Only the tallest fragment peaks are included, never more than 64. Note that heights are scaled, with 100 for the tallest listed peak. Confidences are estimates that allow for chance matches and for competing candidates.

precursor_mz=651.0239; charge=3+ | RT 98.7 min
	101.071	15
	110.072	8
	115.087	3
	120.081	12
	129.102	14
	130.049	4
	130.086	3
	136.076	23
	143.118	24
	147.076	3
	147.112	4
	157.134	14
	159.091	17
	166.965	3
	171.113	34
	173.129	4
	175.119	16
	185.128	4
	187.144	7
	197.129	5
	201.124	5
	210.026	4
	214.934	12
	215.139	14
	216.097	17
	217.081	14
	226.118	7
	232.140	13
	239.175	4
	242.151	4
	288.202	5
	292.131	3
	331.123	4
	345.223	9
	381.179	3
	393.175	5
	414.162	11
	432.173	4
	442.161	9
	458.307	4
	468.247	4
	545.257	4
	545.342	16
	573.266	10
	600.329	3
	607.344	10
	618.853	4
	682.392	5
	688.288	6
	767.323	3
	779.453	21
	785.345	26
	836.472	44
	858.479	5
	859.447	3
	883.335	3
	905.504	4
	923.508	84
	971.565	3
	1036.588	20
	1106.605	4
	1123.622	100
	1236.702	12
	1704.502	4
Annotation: 175.119 y1 | 232.140 y2 | 345.223 y3 | 458.307 y4 | 545.342 y5 | 682.392 y6 | 779.453 y7 | 836.472 y8 | 923.508 y9 | 1036.588 y10 | 1123.622 y11 | 1236.702 y12 | 618.853 y12(2+) | 171.113 b2 | 905.504 y9-H2O | 1106.605 y11-NH3 | 143.118 a2 | 157.134 internal AI-CO | 173.129 internal IS-CO | 185.128 internal AI | 187.144 internal IT-CO | 197.129 internal IT-H2O | 201.124 internal IS | 215.139 internal IT | 216.097 internal SQ | 217.081 internal TD | 242.151 internal QI | 331.123 internal DSQ | 432.173 internal TDSQ | 101.071 imm(Q) | 110.072 imm(H)
Peptide: VAITDSQISLSGPHSIIGR
Chance of being right: 99%
Molecular formula: C84H143N25O28
Mass error: -1.8 ppm
Share of listed intensity explained: 69%
Cleavages seen: 13 of 18
Measured neutral mass: 1950.050 Da
Stretches of unproven order: V1-A2, I3-Q7

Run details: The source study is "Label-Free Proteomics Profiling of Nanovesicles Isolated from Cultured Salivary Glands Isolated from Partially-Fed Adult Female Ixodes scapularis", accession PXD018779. Derived from Ixodes scapularis. Extracellular vesicles secreted by ex vivo cultured salivary glands of partially fed adult female Ixodes scapularis were purified on a sucrose density gradient and their protein cargo was characterised by label-free proteomics. This is a descriptive cargo catalogue from two independent vesicle preparations, with no compared conditions. Conditions of this sample: material: salivary gland extracellular vesicles; time: partially fed adult female, 24 hours ex vivo culture; medium: L15C300 vesicle-free medium; extract: sucrose gradient vesicle fraction. Proteolysis was carried out with trypsin. The peptides were measured on Q Exactive HF.